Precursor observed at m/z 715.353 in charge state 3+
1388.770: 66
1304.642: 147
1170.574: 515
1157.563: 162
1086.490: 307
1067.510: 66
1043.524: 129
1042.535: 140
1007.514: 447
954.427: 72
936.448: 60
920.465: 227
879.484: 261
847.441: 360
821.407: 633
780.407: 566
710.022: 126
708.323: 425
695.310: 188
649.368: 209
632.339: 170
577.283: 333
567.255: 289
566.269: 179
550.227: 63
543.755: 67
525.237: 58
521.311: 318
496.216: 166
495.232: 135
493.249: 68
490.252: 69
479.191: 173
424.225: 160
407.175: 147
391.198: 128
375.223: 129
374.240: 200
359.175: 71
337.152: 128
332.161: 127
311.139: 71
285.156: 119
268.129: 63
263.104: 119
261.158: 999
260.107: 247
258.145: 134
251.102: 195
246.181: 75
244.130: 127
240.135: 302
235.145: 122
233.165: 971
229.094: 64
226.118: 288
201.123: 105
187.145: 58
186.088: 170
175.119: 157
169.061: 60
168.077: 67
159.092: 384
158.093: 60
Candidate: [Gln->pyro-Glu]-QGVNNAEKFDYVM[Oxidation]QFLNK
Match confidence: fairly high, 90%
Also possible: n/a
Calculated monoisotopic mass: 2143.0044 Da; Share of listed intensity explained: 30%; Protein: Glutaminase kidney isoform, mitochondrial (Gls, D3Z7P3); Position in protein: 352-369; Protein's organism: Mus musculus; Precursor neutral mass: 2143.037 Da
What each peak is:
261.158 → y2
374.240 → y3
521.311 → y4
649.368 → y5
169.061 → b2
268.129 → b3
496.216 → b5
567.255 → b6
1086.490 → b10
543.755 → b10++
244.130 → y2-NH3
632.339 → y5-NH3
251.102 → b3-NH3
479.191 → b5-NH3
550.227 → b6-NH3
954.427 → b9-NH3
240.135 → a3
391.198 → internal KFD
525.237 → internal FDYV

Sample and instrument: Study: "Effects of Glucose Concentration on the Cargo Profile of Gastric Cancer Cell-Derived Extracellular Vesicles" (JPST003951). The sample was obtained from Mus musculus. The study asks how glucose availability shapes the cargo of extracellular vesicles released by gastric cancer cells. GAN-KP mouse gastric cancer cells were cultured in normal glucose, high glucose or long-term high glucose (a model of chronic diabetes), and EVs from the conditioned media were profiled by proteomics and transcriptomics. Conditions of this sample: strain: GAN-KP gastric cancer cells; material: extracellular vesicles from conditioned medium. Protease: trypsin. Run on Q Exactive.